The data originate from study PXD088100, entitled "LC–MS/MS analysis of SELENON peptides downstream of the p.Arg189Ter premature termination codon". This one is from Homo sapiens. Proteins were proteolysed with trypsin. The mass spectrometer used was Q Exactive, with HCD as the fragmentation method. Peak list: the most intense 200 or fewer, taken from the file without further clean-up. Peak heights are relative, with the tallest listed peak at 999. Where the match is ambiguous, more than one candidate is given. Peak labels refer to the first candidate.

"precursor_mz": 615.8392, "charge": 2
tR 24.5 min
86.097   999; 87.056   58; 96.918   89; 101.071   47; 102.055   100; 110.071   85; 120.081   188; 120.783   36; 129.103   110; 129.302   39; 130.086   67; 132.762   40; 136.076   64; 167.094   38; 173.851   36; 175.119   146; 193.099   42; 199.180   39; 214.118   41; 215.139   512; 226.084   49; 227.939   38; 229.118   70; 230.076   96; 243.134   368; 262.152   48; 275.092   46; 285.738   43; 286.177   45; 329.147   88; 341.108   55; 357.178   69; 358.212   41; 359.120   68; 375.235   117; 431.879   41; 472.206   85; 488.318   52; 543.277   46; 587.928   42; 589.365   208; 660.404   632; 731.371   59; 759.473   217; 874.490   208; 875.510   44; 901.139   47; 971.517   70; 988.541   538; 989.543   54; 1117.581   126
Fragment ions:
86.097 L/I immonium
660.404 y(6)
988.541 y(9)
215.139 a(2)
243.134 b(2)
759.473 y(7)
874.490 y(8)
589.365 y(5)
175.119 y(1)
1117.581 y(10)
375.235 y(3)
102.055 E immonium
230.076 internal ND
329.147 internal NDV
472.206 b(4)
971.517 y(9)-NH3
357.178 b(3)
359.120 internal END
87.056 N immonium
341.108 internal END-H2O
989.543 y(9) isotope
488.318 y(4)
262.152 y(2)
286.177 y(5)-H2O^2
358.212 y(3)-NH3
Top hit: IENDVATILSR - 99%
Molecular formula: C52H91N15O19 | Calculated mass: 1229.6616 Da | Precursor error: +1.9 ppm | Matched intensity: 77% | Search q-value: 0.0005 | Source protein: Actin-binding protein WASF1 (WASF1, Q92558) | Protein positions: 527-537 | Protein's organism: Homo sapiens | Neutral mass: 1229.664 Da